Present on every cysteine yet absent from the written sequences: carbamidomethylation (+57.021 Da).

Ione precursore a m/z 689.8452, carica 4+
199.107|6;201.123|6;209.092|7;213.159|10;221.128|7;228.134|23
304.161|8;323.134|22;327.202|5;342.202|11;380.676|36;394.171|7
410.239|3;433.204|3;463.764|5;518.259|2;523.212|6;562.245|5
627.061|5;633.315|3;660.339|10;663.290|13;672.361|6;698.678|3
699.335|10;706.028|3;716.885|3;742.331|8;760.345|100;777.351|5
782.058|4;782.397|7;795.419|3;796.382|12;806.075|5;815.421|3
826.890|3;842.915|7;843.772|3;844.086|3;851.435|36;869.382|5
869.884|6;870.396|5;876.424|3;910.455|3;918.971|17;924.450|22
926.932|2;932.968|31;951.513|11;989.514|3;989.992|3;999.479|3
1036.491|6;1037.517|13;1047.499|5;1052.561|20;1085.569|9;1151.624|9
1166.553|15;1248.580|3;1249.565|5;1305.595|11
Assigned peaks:
304.161 → y2
433.204 → y3
562.245 → y4
663.290 → y5
760.345 → y6
380.676 → y6^2
1036.491 → y8
1248.580 → y10
1305.595 → y11
826.890 → y14^2
706.028 → y18^3
782.058 → y20^3
843.772 → y22^3
742.331 → y6-H2O
209.092 → b2-H2O
323.134 → b3-H2O
394.171 → b4-H2O
523.212 → b5-H2O
876.424 → b8-NH3
1085.569 → b10-H2O
660.339 → b12-H2O^2
716.885 → b13-H2O^2
851.435 → b16-H2O^2
932.968 → b17-H2O^2
989.514 → b18-H2O^2
989.992 → b18-NH3^2
199.107 → a2
782.397 → y20^3 isotope
First choice: EPNAEVPRPIPHIGPDYIPTEEER at M+1
How sure: 0.90
Molecular formula: C122H187N33O40
Matched intensity: 56%
Residues the ladder does not order: E1-P2, N3-A4, E5-V6, P7-I10, P11-I13, P15-D16, Y17-I18, E23-R24

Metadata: Sample species: Homo sapiens. The sample: material: colon mucosal biopsy (sigmoid colon); clinical group: healthy; treatment: snap frozen; time: 0 min before stabilization; method: label-free nanoLC-MS/MS, Q Exactive Plus, positive HCD. Proteolytic enzyme: trypsin. How were the ions fragmented? By HCD.